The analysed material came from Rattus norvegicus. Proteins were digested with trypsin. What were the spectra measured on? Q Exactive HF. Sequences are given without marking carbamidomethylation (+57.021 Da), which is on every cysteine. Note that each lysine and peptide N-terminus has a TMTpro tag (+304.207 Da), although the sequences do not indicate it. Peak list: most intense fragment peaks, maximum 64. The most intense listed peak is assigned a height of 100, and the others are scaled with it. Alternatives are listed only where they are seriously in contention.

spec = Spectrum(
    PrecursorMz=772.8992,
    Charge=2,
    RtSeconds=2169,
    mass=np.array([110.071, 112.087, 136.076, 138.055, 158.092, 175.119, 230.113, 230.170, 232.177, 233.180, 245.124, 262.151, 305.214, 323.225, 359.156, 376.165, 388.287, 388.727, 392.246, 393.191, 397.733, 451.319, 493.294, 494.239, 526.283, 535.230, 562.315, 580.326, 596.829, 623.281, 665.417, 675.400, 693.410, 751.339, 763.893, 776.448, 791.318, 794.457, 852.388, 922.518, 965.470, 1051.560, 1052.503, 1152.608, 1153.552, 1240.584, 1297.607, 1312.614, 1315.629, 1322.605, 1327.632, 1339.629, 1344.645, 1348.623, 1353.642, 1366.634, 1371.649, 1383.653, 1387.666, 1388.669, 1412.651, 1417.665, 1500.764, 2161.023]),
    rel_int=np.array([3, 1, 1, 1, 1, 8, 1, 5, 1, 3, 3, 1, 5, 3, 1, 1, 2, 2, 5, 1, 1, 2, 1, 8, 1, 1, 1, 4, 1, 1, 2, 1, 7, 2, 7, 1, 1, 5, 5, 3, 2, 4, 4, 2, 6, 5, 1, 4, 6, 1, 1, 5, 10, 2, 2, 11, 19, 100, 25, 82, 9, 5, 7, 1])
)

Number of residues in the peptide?
11 residues long.

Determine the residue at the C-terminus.
Arginine [R].

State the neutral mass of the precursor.
Subtract 1.00728 from the m/z and multiply the result by 2: 1543.784 Da.

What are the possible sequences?
STSITQETMSR
Match probability: 99%

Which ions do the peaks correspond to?
y1 = 175.119, y2 = 262.151, y3 = 393.191, y4 = 494.239, y5 = 623.281, y6 = 751.339, y7 = 852.388, y8 = 965.470, y9 = 1052.503, y10 = 1153.552, b1 = 392.246, b2 = 493.294, b3 = 580.326, b4 = 693.410, b5 = 794.457, b6 = 922.518, b7 = 1051.560, b8 = 1152.608, y1-NH3 = 158.092, y2-NH3 = 245.124, y3-NH3 = 376.165, b3-H2O = 562.315, b4-H2O = 675.400, b5-H2O = 776.448, b10-NH3 = 1353.642, a4 = 665.417, precursor-H2O++ = 763.893, int(TQE) = 359.156, imm(R-NH3) = 112.087, intact tag = 305.214

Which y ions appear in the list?
y1, y2, y3, y4, y5, y6, y7, y8, y9 and y10.

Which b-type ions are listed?
b1, b2, b3, b4, b5, b6, b7 and b8.